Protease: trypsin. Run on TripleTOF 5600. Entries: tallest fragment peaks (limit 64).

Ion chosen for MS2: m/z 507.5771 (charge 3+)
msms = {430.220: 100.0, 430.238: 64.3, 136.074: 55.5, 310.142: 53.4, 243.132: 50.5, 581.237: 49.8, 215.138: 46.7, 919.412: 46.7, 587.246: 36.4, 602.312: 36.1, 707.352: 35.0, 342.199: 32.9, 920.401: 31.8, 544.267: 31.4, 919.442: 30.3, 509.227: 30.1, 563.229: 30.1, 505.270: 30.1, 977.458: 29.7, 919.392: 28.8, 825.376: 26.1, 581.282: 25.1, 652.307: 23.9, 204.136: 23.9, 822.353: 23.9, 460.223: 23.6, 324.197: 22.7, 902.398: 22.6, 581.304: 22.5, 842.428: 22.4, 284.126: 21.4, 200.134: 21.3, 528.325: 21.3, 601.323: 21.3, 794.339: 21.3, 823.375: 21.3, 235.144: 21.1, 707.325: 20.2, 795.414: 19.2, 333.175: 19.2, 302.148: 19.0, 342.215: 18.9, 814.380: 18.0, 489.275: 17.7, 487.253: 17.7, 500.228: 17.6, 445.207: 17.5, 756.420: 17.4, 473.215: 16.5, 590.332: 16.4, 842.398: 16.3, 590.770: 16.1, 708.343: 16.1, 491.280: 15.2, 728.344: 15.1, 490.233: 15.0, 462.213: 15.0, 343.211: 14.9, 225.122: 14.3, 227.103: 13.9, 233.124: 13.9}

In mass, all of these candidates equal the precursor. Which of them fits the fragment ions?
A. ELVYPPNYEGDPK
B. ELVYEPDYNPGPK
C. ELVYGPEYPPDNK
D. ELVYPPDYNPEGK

ELVYPPDYNPEGK, labeled D. Number of matched b and y ions: 6 for A, 3 for B, 3 for C and 12 for D.

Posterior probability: 0.99
Assignments: {"y4": 430.238, "immonium Y": 136.074, "b2": 243.132, "a2": 215.138, "y8": 919.412, "int(PPDYN)": 587.246, "b5": 602.312, "b3": 342.199, "y5": 544.267, "b4": 505.270, "b8": 977.458, "y2": 204.136, "y7": 822.353, "b3-H2O": 324.197, "y8-NH3": 902.398, "y6": 707.325, "y3": 333.175, "b7": 814.380, "b4-H2O": 487.253, "y9-NH3++": 500.228, "b2-H2O": 225.122}